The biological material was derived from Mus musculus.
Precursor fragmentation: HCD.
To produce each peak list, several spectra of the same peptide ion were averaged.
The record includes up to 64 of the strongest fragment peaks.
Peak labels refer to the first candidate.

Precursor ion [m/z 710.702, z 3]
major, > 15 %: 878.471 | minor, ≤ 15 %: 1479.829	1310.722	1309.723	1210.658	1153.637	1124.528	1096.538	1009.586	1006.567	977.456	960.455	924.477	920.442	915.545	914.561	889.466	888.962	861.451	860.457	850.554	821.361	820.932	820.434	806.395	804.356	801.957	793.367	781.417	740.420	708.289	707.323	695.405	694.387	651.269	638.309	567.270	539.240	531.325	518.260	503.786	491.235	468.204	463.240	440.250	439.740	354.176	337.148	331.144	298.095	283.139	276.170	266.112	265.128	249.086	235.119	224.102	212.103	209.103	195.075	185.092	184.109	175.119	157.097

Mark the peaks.
y1 +R 175.119, y5 531.325, y6 +Y 694.387, y7 +S 781.417, y8 +P 878.471, y8^2 439.740, y9 +K 1006.567, y9^2 503.786, y10 +F 1153.637, y11 +G 1210.658, y12 +V 1309.723, y14 +GI 1479.829, y14^2 740.420, y15^2 +C(cam) 820.434, y16^2 +H 888.962, y17^2 +A 924.477, b2 +NP 212.103, b3 +A 283.139, b4 +A 354.176, b5 +H 491.235, b6 +C(cam) 651.269, b7 +G 708.289, b9 +IV 920.442, b10 +G 977.456, b11 +F 1124.528, y8-H2O 860.457, y8-NH3 861.451, b2-NH3 195.075, b3-H2O 265.128, b3-NH3 266.112, b4-NH3 337.148, a2 184.109, a5 463.240, a11 1096.538, internal VG 157.097, internal PS 185.092, internal AH 209.103, internal FK 276.170, internal HC(cam) 298.095, internal C(cam)GI 331.144, internal HC(cam)GI 468.204, internal PSYGL 518.260, y15^2+i 820.932, y16^2+i 889.466, y12+i 1310.722

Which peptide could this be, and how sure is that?
NPAAHC(cam)GIVGFKPSYGLVSR, 0.99

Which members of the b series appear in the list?
b2, b3, b4, b5, b6, b7, b9, b10 and b11.

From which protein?
Glutamyl-tRNA(Gln) amidotransferase subunit A, mitochondrial (Qrsl1, Q9CZN8), residues 195 to 214.